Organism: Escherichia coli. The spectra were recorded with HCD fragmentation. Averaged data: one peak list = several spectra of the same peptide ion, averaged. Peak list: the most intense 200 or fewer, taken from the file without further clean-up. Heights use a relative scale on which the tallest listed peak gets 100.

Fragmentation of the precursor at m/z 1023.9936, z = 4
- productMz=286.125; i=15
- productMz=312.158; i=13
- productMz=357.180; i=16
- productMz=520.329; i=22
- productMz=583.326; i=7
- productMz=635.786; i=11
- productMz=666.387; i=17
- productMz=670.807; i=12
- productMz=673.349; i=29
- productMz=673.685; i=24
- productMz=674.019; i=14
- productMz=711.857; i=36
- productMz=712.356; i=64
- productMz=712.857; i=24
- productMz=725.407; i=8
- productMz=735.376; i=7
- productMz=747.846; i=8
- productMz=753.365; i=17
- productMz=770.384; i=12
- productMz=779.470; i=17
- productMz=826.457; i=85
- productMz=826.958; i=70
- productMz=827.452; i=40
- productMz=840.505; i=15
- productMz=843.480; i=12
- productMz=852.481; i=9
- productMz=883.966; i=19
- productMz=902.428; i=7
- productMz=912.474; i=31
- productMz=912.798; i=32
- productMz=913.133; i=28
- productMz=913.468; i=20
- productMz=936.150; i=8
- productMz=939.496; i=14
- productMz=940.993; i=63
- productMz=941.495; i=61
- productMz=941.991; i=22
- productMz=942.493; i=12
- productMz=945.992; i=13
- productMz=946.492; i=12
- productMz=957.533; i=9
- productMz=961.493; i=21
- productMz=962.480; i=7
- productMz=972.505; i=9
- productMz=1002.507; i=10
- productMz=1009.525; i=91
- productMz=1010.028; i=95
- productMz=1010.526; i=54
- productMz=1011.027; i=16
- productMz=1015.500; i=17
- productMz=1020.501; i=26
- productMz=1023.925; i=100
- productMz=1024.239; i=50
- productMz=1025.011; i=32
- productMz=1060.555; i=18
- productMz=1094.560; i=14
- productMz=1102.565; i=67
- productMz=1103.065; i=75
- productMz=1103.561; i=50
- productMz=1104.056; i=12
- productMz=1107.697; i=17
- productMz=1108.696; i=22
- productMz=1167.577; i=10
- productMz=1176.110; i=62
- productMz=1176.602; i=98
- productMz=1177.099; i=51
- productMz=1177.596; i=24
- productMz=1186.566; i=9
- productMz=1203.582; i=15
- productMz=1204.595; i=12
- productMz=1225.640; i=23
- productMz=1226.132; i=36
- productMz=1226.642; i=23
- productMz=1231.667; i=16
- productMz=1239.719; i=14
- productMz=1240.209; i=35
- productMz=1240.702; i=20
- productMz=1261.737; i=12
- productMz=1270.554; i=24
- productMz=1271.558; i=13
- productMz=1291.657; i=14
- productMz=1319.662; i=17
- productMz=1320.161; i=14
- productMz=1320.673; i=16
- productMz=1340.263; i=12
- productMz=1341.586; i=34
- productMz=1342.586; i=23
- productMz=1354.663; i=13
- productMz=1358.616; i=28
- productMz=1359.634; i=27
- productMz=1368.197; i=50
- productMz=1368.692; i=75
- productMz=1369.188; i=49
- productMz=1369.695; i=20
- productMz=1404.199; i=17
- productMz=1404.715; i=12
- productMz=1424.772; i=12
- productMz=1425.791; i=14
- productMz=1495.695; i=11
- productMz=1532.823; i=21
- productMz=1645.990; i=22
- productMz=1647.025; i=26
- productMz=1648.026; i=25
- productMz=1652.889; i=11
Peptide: QLDLYHMQEEAPGMVFWHNDGWTIFRELEVFVR
Certainty: 90%
Could also be: nothing close
Mods: none
Chemical formula: C189H270N48O51S2
Intensity explained: 66%
Organism: Escherichia coli
Ions assigned: 286.125 = PGM internal; 357.180 = b3; 520.329 = y4; 635.786 = b10-NH3++; 670.807 = b11-H2O++; 673.349 = y16+++; 673.685 = y16+++ iso1; 674.019 = y16+++ iso2; 735.376 = y17+++; 747.846 = b13-H2O++; 753.365 = b6-NH3; 770.384 = b6; 826.457 = y13++; 826.958 = y13++ iso1; 827.452 = y13++ iso2; 883.966 = y14++; 912.474 = y22+++; 912.798 = y22+++ iso1; 913.133 = y22+++ iso2; 913.468 = y22+++ iso3; 936.150 = y23+++; 940.993 = y15++; 941.495 = y15++ iso1; 941.991 = y15++ iso2; 942.493 = y15++ iso3; 1009.525 = y16++; 1010.028 = y16++ iso1; 1010.526 = y16++ iso2; 1011.027 = y16++ iso3; 1102.565 = y17++; 1103.065 = y17++ iso1; 1103.561 = y17++ iso2; 1104.056 = y17++ iso3; 1167.577 = y18-NH3++; 1176.110 = y18++; 1176.602 = y18++ iso1; 1177.099 = y18++ iso2; 1177.596 = y18++ iso3; 1225.640 = y19++; 1226.132 = y19++ iso1; 1226.642 = y19++ iso2; 1270.554 = b10-NH3; 1271.558 = b10-NH3 iso1; 1319.662 = y21++; 1320.161 = y21++ iso1; 1320.673 = y21++ iso2; 1341.586 = b11-NH3; 1342.586 = b11-NH3 iso1; 1358.616 = b11; 1359.634 = b11 iso1; 1368.197 = y22++; 1368.692 = y22++ iso1; 1369.188 = y22++ iso2; 1369.695 = y22++ iso3; 1495.695 = b13-NH3